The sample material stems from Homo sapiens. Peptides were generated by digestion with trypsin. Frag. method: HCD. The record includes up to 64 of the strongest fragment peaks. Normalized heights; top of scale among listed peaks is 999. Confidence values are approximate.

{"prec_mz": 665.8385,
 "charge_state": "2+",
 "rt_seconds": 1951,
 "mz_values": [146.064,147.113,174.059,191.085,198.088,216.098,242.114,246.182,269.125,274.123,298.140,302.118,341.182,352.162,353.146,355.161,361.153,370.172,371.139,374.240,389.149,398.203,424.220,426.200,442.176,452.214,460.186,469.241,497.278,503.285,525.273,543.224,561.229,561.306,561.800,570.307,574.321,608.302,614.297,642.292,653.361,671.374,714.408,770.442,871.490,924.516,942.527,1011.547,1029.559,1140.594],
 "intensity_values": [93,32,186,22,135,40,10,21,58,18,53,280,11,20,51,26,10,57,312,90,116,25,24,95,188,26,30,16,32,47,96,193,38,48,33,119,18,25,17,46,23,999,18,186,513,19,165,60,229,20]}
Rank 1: [+42.0106]-MQSATVPAEGAVK
Reliability: very strong, 99%
Not ruled out: none
Mods: acetylation on the N-terminus
Theoretical neutral mass: 1329.6599 Da
Error: +1.9 ppm
Share of listed intensity explained: 88%
Cleavages seen: 11 of 12
Explained peaks: y1 at 147.11, y2 at 246.18, y4 at 374.24, y5 at 503.29, y6 at 574.32, y7 at 671.37, y8 at 770.44, y9 at 871.49, y10 at 942.53, y11 at 1029.56, b1 at 174.06, b2 at 302.12, b3 at 389.15, b4 at 460.19, b5 at 561.23, y7-H2O at 653.36, y10-H2O at 924.52, y11-H2O at 1011.55, y12-NH3 at 1140.59, y12-H2O^2 at 570.31, b3-H2O at 371.14, b4-H2O at 442.18, b5-H2O at 543.22, b6-H2O at 642.29, a1 at 146.06, a2 at 274.12, a3 at 361.15, int QS-H2O at 198.09, int QS at 216.10, int PAE at 298.14, int PAEG at 355.16, int PAEGA at 426.20